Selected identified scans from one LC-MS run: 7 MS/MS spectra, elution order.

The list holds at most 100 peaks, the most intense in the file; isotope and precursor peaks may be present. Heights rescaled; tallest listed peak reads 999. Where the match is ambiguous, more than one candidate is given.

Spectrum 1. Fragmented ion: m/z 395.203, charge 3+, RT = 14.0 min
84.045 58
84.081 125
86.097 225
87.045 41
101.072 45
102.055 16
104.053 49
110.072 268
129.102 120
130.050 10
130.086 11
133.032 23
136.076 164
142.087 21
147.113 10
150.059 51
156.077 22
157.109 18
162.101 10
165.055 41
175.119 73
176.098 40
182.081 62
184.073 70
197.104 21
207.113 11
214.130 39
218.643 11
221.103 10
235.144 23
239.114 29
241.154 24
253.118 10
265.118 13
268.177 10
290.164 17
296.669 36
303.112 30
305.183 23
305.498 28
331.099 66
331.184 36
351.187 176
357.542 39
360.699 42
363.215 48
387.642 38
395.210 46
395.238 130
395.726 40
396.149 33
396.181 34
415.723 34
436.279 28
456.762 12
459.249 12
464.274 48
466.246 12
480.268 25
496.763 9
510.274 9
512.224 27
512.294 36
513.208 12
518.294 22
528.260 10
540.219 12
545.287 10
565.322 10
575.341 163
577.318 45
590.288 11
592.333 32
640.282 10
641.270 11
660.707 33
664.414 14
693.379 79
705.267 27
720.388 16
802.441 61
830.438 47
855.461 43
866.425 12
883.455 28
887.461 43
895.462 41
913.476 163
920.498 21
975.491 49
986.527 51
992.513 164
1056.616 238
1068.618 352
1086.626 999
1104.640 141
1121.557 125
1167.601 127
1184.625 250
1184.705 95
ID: ARHTVQHTAY
Confidence: highly likely, 90%
Modified residues: none; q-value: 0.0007
Interpreted peaks:
Q-NH3 immonium 84.05
Q immonium 101.07
H immonium 110.07
Y immonium 136.08
y1 182.08
y2 253.12
b7^2+ 415.72
b5 565.32
b6 693.38
a7 802.44
b7 830.44
b8-H2O 913.48
Looks chimeric with: GRHIQQYHM[Oxidation] [z=3] - b2 214.13, y2 303.11, b3 351.19, b4 464.27, b5 592.33, b6 720.39, b7 883.46

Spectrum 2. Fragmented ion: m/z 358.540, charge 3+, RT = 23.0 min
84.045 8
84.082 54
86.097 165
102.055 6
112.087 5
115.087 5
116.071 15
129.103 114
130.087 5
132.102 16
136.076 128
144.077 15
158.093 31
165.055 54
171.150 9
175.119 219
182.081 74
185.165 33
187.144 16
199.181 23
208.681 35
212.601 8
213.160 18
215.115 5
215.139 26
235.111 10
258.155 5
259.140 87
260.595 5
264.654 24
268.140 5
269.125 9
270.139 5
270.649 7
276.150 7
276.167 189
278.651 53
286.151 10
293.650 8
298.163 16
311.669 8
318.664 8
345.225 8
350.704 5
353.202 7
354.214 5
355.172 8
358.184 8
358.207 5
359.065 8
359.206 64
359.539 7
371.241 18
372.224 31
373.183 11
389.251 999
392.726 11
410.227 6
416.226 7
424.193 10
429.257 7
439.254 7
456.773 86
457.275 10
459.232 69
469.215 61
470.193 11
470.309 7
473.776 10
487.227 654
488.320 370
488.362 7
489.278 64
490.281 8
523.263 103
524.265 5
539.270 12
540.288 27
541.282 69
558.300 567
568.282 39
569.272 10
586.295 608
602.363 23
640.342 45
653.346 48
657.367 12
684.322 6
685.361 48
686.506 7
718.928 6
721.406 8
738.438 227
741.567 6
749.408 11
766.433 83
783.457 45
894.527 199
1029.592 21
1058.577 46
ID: ERSNVVITR
Confidence: almost certain, 99%
Modified residues: none; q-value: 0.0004
Interpreted peaks:
E-H2O immonium 84.05
L/I immonium 86.10
a1 102.06
R-NH3 immonium 112.09
y1-NH3 158.09
y1 175.12
int VI-CO 185.17
int IT-CO 187.14
int VI 213.16
int IT 215.14
b4-H2O^2+ 235.11
a2 258.16
y2-NH3 259.14
b2-H2O 268.14
b2-NH3 269.13
y2 276.17
b2 286.15
b5^2+ 293.65
b3-H2O 355.17
int RSN 358.18
y3-H2O 371.24
y3-NH3 372.22
b3 373.18
y3 389.25
a4 459.23
b4-H2O 469.22
y4-H2O 470.31
b4 487.23
y4 488.32
a5 558.30
b5-H2O 568.28
b5-NH3 569.27
b5 586.30
a6 657.37
b6 685.36

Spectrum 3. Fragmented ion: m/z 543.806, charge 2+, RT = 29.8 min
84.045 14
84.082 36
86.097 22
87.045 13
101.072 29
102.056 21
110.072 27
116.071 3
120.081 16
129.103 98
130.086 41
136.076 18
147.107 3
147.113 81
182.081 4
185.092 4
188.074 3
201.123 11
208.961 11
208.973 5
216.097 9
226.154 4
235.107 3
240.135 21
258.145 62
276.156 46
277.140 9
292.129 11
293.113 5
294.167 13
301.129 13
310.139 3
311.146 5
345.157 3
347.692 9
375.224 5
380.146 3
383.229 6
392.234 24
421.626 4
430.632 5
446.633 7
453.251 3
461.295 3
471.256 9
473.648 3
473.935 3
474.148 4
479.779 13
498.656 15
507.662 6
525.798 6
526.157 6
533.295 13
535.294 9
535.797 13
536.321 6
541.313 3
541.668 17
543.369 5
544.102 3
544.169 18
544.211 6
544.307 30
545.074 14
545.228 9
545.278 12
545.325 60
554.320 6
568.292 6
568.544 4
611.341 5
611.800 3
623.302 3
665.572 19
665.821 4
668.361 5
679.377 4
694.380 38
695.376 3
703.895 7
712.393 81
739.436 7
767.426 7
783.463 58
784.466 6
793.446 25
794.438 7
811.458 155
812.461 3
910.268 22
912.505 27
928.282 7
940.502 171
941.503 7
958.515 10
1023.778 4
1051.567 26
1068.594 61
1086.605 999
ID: HRFLGTVEK
Confidence: almost certain, 99%
Modified residues: none; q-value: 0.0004
Interpreted peaks:
E-H2O immonium 84.05
K-NH3 immonium 84.08
L/I immonium 86.10
E immonium 102.06
H immonium 110.07
F immonium 120.08
y1-H2O 129.10
y1-NH3 130.09
y1 147.11
y2-H2O 258.15
y2 276.16
b2-NH3 277.14
b2 294.17
b6-H2O^2+ 347.69
y3 375.22
y5 533.30
parent-NH3^2+ 535.29
b4 554.32
b5 611.34
b6-H2O 694.38
b6 712.39
a7 783.46
a7 M+1 784.47
y7 793.45
b7-NH3 794.44
b7 811.46
b7 M+1 812.46
a8 912.51
b8 940.50
b8 M+1 941.50
parent 1086.61

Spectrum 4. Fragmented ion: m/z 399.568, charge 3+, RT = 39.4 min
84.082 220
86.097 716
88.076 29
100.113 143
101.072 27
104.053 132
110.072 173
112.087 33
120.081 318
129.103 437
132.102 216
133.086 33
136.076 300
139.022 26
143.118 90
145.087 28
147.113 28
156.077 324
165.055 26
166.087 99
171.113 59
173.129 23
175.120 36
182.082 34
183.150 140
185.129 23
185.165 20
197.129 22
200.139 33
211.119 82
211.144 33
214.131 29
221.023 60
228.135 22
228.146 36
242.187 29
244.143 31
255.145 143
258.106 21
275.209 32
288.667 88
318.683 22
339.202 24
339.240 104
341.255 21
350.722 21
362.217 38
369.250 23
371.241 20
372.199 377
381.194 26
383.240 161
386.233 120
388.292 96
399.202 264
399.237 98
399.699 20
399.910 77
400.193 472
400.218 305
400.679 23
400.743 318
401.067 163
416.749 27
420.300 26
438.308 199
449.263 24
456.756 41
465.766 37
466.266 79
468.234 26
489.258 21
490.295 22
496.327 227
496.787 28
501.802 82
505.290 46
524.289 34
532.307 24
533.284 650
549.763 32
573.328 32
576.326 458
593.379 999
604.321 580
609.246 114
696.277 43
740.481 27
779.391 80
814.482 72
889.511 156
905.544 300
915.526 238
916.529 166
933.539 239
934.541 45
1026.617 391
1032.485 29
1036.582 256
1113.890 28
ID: ARFTGAPLKVH
Confidence: almost certain, 99%
Modified residues: none; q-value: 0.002
Interpreted peaks:
K-NH3 immonium 84.08
L/I immonium 86.10
H immonium 110.07
R-NH3 immonium 112.09
F immonium 120.08
y1 156.08
b2-NH3 211.12
b2 228.15
y2 255.15
int GAPL 339.20
int PLK 339.24
int LKV 341.26
y3 383.24
int PLKV 438.31
y4 496.33
a5 505.29
b5 533.28
a6 576.33
y5 593.38
b6 604.32

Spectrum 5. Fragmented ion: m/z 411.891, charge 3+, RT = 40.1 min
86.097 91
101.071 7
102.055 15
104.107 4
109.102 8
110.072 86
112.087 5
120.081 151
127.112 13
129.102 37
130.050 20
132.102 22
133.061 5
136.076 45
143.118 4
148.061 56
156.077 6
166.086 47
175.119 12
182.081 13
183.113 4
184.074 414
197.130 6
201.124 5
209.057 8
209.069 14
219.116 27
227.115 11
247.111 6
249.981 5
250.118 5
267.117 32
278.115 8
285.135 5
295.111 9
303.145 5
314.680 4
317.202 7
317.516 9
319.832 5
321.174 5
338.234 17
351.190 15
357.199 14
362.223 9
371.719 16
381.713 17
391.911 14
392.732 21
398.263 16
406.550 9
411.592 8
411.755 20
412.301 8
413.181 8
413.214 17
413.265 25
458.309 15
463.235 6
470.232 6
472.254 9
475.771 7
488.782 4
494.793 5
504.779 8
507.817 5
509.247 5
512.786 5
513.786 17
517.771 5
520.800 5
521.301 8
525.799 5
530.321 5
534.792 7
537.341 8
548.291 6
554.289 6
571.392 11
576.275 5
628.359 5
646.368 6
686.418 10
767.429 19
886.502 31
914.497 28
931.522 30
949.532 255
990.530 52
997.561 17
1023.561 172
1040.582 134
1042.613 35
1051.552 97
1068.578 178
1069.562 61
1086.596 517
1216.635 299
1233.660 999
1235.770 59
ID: SRVERRFHF
Confidence: almost certain, 99%
Modified residues: none; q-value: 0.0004
Interpreted peaks:
E immonium 102.06
H immonium 110.07
R-NH3 immonium 112.09
F immonium 120.08
y1 166.09
b2-NH3 227.12
y2-H2O 285.14
y2 303.15
b5^2+ 314.68
y5^2+ 381.71
b6^2+ 392.73
b4 472.25
b8^2+ 534.79
b5 628.36
b6-NH3 767.43
b7-NH3 914.50
b7 931.52
y7 990.53
a8 1040.58
b8-NH3 1051.55
b8 1068.58
parent 1233.66

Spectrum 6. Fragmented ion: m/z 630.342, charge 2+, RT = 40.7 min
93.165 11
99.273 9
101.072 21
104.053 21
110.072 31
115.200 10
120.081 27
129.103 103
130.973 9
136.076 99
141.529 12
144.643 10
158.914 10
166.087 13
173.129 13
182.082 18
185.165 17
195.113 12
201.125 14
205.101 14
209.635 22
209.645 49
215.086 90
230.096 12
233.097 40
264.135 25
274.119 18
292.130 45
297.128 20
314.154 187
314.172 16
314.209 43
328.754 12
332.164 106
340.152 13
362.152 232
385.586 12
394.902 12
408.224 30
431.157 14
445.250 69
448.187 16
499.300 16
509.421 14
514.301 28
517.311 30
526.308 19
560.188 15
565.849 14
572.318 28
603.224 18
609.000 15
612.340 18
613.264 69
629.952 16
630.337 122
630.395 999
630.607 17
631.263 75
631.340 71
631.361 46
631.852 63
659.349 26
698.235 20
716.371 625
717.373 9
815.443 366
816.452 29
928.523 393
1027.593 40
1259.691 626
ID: MTVLVGSPRKDG
Confidence: almost certain, 99%
Modified residues: none; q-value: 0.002
Interpreted peaks:
M immonium 104.05
int TV-CO 173.13
int TV 201.13
a2 205.10
b2-H2O 215.09
b2 233.10
b3-H2O 314.15
int TVL 314.21
b3 332.16
y8^2+ 408.22
b4 445.25
y10^2+ 514.30
b5-H2O 526.31
y5 572.32
y6 659.35
y7 716.37
y7 M+1 717.37
y8 815.44
y8 M+1 816.45
y9 928.52
y10 1027.59
parent 1259.69

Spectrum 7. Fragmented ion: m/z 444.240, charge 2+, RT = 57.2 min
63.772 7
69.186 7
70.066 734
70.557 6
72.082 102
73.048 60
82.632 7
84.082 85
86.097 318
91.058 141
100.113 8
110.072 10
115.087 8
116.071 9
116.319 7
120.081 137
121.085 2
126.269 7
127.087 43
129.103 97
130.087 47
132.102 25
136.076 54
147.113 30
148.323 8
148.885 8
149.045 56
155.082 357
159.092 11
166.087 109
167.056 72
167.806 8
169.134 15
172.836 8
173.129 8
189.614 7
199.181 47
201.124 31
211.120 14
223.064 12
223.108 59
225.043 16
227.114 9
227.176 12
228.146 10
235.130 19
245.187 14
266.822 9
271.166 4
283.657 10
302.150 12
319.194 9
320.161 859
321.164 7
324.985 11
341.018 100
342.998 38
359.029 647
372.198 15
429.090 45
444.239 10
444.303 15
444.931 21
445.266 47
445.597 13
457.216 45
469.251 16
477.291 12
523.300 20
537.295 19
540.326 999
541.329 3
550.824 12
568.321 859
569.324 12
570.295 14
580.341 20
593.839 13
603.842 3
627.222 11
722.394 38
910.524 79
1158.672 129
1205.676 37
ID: ARSGPVPGF
Confidence: almost certain, 99%
Modified residues: none; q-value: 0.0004
Interpreted peaks:
P immonium 70.07
V immonium 72.08
F immonium 120.08
F immonium M+1 121.09
int GP-CO 127.09
int GP 155.08
y1 166.09
b2-NH3 211.12
y2 223.11
b2 228.15
b5^2+ 235.13
y3-H2O 302.15
y3 320.16
y3 M+1 321.16
b4 372.20
parent^2+ 444.24
b5 469.25
a6 540.33
a6 M+1 541.33
b6 568.32
b6 M+1 569.32
b8 722.39

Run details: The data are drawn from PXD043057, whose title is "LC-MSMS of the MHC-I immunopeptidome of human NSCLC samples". The origin of the sample is Homo sapiens. Experimental condition: material: lung tumor tissue; clinical group: non-small cell lung carcinoma; extract: MHC class I immunoprecipitation (W6/32), eluted peptides. Which protease was used? None; the peptides were measured undigested. What were the spectra measured on? orbitrap.